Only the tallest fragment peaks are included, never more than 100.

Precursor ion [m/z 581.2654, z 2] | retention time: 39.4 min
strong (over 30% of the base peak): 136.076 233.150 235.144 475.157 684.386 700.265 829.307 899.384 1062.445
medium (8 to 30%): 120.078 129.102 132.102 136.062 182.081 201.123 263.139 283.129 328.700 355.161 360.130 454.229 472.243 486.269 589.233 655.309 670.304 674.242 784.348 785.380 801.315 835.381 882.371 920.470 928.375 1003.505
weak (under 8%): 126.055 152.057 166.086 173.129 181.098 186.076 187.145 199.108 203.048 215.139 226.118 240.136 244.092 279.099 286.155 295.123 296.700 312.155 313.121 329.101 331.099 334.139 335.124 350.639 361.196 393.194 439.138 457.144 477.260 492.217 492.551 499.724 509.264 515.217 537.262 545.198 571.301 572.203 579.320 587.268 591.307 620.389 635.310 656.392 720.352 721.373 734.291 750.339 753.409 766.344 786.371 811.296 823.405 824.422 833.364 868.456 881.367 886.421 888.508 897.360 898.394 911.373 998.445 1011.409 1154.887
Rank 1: VYDEKVDM(+15.99)F
Estimated probability: 0.99
PTMs: oxidation on M8; Elemental formula: C52H76N10O18S; Theoretical neutral mass: 1160.5060 Da; Share of listed intensity explained: 30%; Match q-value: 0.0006; Measured neutral mass: 1160.516 Da
Peaks accounted for:
y1 166.086
y2 313.121
y5 655.309
y6 784.348
y7 899.384
y8 1062.445
b2 263.139
b5 635.310
y6-CH4SO 720.352
y6-H2O 766.344
y7-CH4SO 835.381
y7-H2O 881.367
y8-CH4SO 998.445
a2 235.144
int. DEKV 472.243
imm(F) 120.078
imm(Y) 136.076

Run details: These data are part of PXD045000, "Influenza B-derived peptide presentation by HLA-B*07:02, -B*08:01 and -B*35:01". The sample was taken from Homo sapiens. Sample details: strain: C1R.B*35:01; material: B-lymphoblastoid cells; genotype: transfected with HLA-B*35:01; treatment: uninfected; extract: HLA class I peptides immunopurified with W6/32 antibody; fraction: pool 1. Take into account that no protease digestion was applied to these peptides. Mass spectrometer used: Q Exactive.